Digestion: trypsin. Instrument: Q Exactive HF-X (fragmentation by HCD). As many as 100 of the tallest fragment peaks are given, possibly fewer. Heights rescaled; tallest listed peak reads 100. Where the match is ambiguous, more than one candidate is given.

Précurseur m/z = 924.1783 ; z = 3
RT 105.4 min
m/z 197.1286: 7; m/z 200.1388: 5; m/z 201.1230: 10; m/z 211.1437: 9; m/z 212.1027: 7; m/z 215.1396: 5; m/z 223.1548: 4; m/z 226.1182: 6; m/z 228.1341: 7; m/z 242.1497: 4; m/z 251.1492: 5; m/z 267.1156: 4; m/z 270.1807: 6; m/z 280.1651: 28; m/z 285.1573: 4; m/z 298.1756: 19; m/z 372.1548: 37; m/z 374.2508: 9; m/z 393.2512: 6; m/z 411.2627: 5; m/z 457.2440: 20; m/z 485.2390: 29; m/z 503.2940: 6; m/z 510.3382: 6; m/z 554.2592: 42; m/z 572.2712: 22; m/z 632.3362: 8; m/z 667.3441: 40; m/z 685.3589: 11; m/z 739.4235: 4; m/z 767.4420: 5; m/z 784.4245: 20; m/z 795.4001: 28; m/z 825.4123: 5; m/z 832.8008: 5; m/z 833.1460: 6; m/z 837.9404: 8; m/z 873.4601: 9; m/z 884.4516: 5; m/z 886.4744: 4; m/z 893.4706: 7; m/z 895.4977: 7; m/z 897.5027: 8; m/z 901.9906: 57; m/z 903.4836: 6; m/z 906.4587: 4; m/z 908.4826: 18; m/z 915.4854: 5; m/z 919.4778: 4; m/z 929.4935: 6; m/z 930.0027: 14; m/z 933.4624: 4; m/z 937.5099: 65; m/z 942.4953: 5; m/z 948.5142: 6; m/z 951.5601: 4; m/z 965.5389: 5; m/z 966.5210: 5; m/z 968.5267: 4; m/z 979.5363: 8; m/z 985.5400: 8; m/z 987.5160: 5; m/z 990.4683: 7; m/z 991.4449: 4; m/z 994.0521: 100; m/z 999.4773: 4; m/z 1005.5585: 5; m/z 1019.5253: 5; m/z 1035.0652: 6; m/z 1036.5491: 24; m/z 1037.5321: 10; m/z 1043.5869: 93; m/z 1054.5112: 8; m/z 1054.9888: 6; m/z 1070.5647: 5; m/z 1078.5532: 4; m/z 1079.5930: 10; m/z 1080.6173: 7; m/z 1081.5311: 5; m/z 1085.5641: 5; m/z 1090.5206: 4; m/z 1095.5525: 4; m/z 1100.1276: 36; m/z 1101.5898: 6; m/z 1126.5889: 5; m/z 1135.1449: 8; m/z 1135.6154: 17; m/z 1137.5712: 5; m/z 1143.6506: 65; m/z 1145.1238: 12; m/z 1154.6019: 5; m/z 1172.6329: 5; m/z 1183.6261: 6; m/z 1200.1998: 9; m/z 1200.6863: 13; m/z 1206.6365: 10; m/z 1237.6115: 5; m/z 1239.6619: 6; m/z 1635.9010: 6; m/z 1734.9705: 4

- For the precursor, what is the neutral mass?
  2769.513 Da, which is the difference m/z − 1.00728 multiplied by 3.

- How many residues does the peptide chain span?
  24 residues long.

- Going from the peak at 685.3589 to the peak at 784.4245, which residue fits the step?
  Difference 99.0656, in line with valine (V) (residue mass 99.0684).

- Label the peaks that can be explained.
  374.2508 → y(3) +ARK
503.2940 → y(4) +E
632.3362 → y(5) +E
795.4001 → y(6) +Y
908.4826 → y(7) +I
1036.5491 → y(8) +Q
1135.6154 → y(9) +V
1206.6365 → y(10) +A
901.9906 → y(15)++
937.5099 → y(16)++ +A
994.0521 → y(17)++ +L
1043.5869 → y(18)++ +V
1100.1276 → y(19)++ +L
1143.6506 → y(20)++ +S
372.1548 → b(3) +(-17.03)-QYP
485.2390 → b(4) +I
572.2712 → b(5) +S
685.3589 → b(6) +L
784.4245 → b(7) +V
897.5027 → b(8) +L
1635.9010 → b(15)
1734.9705 → b(16) +V
893.4706 → y(15)-NH3++
985.5400 → y(17)-NH3++
1035.0652 → y(18)-NH3++
554.2592 → b(5)-H2O
667.3441 → b(6)-H2O
457.2440 → a(4)
200.1388 → VQ-CO internal
201.1230 → IS internal
211.1437 → PI internal
228.1341 → VQ internal
242.1497 → QI internal
280.1651 → PIS-H2O internal
298.1756 → PIS internal
411.2627 → PISL internal

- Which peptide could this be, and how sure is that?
  (-17.03)-QYPISLVLAPTRELAVQIYEEARK
Confidence: confident, 99%